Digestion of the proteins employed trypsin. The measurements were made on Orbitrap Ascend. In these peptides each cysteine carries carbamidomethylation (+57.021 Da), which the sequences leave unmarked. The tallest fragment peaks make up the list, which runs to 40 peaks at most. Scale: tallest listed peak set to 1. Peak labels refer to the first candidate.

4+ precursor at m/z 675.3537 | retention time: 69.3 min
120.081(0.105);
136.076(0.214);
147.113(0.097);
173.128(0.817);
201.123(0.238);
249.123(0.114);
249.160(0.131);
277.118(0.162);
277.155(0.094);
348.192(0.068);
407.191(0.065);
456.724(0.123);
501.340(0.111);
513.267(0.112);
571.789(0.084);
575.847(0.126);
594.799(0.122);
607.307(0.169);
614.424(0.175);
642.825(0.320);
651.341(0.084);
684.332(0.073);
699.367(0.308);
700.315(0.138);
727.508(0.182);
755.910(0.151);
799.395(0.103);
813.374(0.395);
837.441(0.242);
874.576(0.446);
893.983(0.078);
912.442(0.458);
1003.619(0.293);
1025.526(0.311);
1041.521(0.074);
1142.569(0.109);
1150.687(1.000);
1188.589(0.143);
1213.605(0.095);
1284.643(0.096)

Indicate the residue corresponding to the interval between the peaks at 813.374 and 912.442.
Between the peaks lies a gap of 99.068, matching valine (V), for which the residue mass is 99.068.

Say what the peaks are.
y1 147.11, y7 799.40, y9 1041.52, y10 1142.57, y10 2+ 571.79, y11 1213.61, y11 2+ 607.31, y12 1284.64, y12 2+ 642.83, y13 2+ 699.37, y14 2+ 755.91, y15 2+ 837.44, y16 2+ 893.98, b6 684.33, b7 813.37, b7 2+ 407.19, b8 912.44, b8 2+ 456.72, b9 1025.53, b9 2+ 513.27, b10 1188.59, b10 2+ 594.80, b11 2+ 651.34, internal IY-CO 249.16, internal IY 277.16, Imm-Y 136.08

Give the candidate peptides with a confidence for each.
DRPSVEEVIYLLAATELVHVDSDK - very strong

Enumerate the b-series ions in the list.
b6, b7, b8, b9, b10 and b11.